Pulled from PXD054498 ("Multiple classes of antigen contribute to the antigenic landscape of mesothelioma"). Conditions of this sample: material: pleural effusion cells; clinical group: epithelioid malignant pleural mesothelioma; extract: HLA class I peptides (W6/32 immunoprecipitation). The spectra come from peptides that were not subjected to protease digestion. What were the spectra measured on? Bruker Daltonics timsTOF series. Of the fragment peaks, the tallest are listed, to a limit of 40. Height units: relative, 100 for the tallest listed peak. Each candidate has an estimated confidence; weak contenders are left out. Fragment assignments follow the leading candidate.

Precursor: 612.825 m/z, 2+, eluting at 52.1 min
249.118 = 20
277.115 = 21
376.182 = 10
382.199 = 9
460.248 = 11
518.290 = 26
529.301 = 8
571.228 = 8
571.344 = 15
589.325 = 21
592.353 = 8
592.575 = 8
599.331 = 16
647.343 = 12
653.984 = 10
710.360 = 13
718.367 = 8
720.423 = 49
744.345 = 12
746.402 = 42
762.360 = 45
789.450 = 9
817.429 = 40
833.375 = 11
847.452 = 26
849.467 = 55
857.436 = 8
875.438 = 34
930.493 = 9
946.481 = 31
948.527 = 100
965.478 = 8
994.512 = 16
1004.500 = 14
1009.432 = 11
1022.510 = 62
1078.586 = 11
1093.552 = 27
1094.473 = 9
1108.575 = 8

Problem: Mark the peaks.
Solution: y_6 (720.42) | y_7 (849.47) | y_8 (948.53) | b_2 (277.12) | b_3 (376.18) | b_6 (762.36) | b_7 (875.44) | b_8 (1022.51) | b_9 (1093.55) | b_6-H2O (744.35) | b_7-H2O (857.44) | b_8-H2O (1004.50) | a_2 (249.12) | a_7 (847.45) | a_8 (994.51) | internal KELF (518.29)

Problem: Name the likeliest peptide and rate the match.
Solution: FEVEKELFAL
Confidence: 0.99

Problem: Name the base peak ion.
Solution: For m/z 948.527, the assignment is y_8: the last 8 residues (VEKELFAL), charge 1+.

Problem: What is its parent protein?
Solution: Threonine--tRNA ligase 1, cytoplasmic (TARS1, P26639), residues 399 to 408.

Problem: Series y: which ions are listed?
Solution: y6, y7 and y8.